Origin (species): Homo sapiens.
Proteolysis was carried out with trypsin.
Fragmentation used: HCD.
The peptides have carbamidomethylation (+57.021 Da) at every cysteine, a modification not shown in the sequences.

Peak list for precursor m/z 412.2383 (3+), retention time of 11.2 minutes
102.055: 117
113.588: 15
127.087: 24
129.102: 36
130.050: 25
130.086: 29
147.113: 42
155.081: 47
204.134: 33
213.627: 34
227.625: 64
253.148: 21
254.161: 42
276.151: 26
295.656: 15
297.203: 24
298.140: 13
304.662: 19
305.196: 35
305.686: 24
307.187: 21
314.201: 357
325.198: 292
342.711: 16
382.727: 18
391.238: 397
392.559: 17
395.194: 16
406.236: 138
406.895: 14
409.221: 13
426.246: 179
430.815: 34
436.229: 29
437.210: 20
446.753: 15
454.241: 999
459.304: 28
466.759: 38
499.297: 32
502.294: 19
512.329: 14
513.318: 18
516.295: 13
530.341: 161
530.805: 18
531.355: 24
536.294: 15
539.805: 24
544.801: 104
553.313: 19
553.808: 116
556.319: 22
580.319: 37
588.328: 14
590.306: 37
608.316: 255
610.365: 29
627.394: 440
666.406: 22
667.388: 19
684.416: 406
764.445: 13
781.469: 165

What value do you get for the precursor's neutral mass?
From (m/z − 1.00728) × 3 we get 1233.693 Da.

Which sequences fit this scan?
* RPAEPGPARVGK (99%)

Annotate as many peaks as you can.
imm. E (102.055), int. PG-28 (127.087), y1-18 (129.102), y1-17 (130.086), y1 (147.113), int. PG (155.081), y2 (204.134), b4^2+ (227.625), b2 (254.161), b5^2+ (276.151), b6-18^2+ (295.656), a3 (297.203), int. PAE (298.140), b6^2+ (304.662), y6-17^2+ (305.686), b3-18 (307.187), y6^2+ (314.201), b3 (325.198), y7^2+ (342.711), y8-17^2+ (382.727), y8^2+ (391.238), int. PAEP (395.194), prec-18^3+ (406.236), a4 (426.246), b4-18 (436.229), b4-17 (437.210), y9-18^2+ (446.753), b4 (454.241), y4 (459.304), b9^2+ (466.759), y5-17 (513.318), b10^2+ (516.295), y5 (530.341), b11-17^2+ (536.294), y11^2+ (539.805), b11^2+ (544.801), a6 (580.319), b6-18 (590.306), b6 (608.316), y6-17 (610.365), y6 (627.394), y7-17 (667.388), y7 (684.416), y8-17 (764.445), y8 (781.469)

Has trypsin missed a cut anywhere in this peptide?
Cleavage did not occur after R9; the total is 1.

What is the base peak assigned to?
Peak m/z 454.241 -> b4: the first 4 residues (RPAE), charge 1+.